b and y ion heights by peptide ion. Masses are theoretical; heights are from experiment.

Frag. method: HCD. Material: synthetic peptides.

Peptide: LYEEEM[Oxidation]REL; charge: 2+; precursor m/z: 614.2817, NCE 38
- (277.155 794) "b2"
- (417.246 479) "y3"
- (564.281 453) "y4"
- (693.324 404) "y5"
- (822.366 790) "y6"
- (951.409 1000) "y7"
- (1114.472 362) "y8"

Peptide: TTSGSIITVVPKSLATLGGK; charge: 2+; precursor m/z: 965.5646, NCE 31
- (147.113 18) "y1"
- (203.103 20) "b2"
- (204.134 28) "y2"
- (261.156 124) "y3"
- (374.240 58) "y4"
- (434.188 73) "b5"
- (475.287 64) "y5"
- (546.325 59) "y6"
- (547.272 143) "b6"
- (635.890 32) "y13++"
- (660.356 31) "b7"
- (692.432 98) "y14++"
- (746.441 100) "y8"
- (748.974 27) "y15++"
- (761.404 25) "b8"
- (792.490 28) "y16++"
- (821.001 33) "y17++"
- (860.472 30) "b9"
- (864.517 101) "y18++"
- (874.536 30) "y9"
- (959.541 20) "b10"
- (971.588 1000) "y10"
- (1070.657 525) "y11"
- (1169.725 241) "y12"
- (1270.773 622) "y13"
- (1383.857 411) "y14"
- (1496.941 35) "y15"

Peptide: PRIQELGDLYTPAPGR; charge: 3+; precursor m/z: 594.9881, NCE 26
- (175.119 6) "y1"
- (249.145 227) "y5++"
- (254.161 8) "b2"
- (299.669 113) "y6++"
- (312.677 12) "b5++"
- (329.193 97) "y3"
- (367.245 6) "b3"
- (369.219 27) "b6++"
- (381.201 7) "y7++"
- (397.730 6) "b7++"
- (400.230 57) "y4"
- (455.243 276) "b8++"
- (495.304 30) "b4"
- (497.283 1000) "y5"
- (511.785 125) "b9++"
- (593.317 56) "b10++"
- (598.331 371) "y6"
- (624.346 68) "b5"
- (643.841 115) "b11++"
- (737.430 42) "b6"
- (761.394 187) "y7"
- (794.452 30) "b7"
- (874.478 11) "y8"
- (909.479 344) "b8"
- (1022.563 308) "b9"
- (1046.526 23) "y10"
- (1185.626 117) "b10"
- (1286.674 46) "b11"

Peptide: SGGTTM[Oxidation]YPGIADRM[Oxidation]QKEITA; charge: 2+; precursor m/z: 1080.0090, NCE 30
- (404.178 81) "b5"
- (551.213 211) "b6"
- (561.324 175) "y5"
- (714.276 279) "b7"
- (723.375 156) "y13++"
- (804.906 82) "y14++"
- (928.419 672) "b17++"
- (984.961 630) "b18++"
- (992.519 170) "y8"
- (1035.485 206) "b19++"
- (1107.546 141) "y9"
- (1178.583 253) "y10"
- (1445.742 1000) "y13"
- (1608.805 126) "y14"

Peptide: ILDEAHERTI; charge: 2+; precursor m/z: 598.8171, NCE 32
- (227.175 141) "b2"
- (342.202 130) "b3"
- (389.251 161) "y3"
- (428.220 134) "y7++"
- (485.733 514) "y8++"
- (518.293 221) "y4"
- (542.275 492) "y9++"
- (542.282 492) "b5"
- (655.352 399) "y5"
- (726.389 312) "y6"
- (855.432 355) "y7"
- (970.459 1000) "y8"
- (1083.543 226) "y9"

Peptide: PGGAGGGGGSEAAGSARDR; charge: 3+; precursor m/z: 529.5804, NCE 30
- (155.081 128) "b2"
- (175.119 62) "y1"
- (212.103 131) "b3"
- (283.140 143) "b4"
- (340.162 42) "b5"
- (402.210 63) "y8++"
- (567.268 47) "y12++"
- (595.779 118) "y13++"
- (624.290 223) "y14++"
- (652.801 623) "y15++"
- (688.319 162) "y16++"
- (706.811 55) "b18++"
- (716.830 585) "y17++"
- (745.341 1000) "y18++"

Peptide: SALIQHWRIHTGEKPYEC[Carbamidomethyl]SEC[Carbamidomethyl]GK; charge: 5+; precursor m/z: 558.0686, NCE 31
- (147.113 309) "y1"
- (159.076 1000) "b2"
- (204.134 237) "y2"
- (272.160 219) "b3"
- (364.165 396) "y3"
- (370.639 45) "y6++"
- (493.208 113) "y4"
- (561.236 64) "y14+++"
- (565.218 354) "y9++"
- (580.240 299) "y5"
- (650.965 143) "y16+++"
- (712.991 476) "y17+++"
- (740.270 271) "y6"
- (758.677 712) "y18+++"
- (772.821 192) "y13++"
- (801.364 643) "y19+++"
- (839.058 133) "y20+++"
- (869.313 235) "y7"
- (1129.429 267) "y9"

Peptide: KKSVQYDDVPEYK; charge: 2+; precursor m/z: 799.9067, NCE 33
- (147.113 252) "y1"
- (257.197 188) "b2"
- (310.176 632) "y2"
- (344.229 39) "b3"
- (439.219 68) "y3"
- (443.298 62) "b4"
- (532.275 30) "b9++"
- (536.271 1000) "y4"
- (571.356 70) "b5"
- (580.801 21) "b10++"
- (635.340 268) "y5"
- (645.322 65) "b11++"
- (726.854 20) "b12++"
- (734.420 42) "b6"
- (735.859 153) "y12++"
- (750.367 67) "y6"
- (849.446 55) "b7"
- (865.394 74) "y7"
- (964.473 200) "b8"
- (1028.457 143) "y8"
- (1063.542 384) "b9"
- (1156.516 87) "y9"
- (1255.584 68) "y10"
- (1289.637 176) "b11"
- (1342.616 220) "y11"
- (1452.701 54) "b12"
- (1470.711 33) "y12"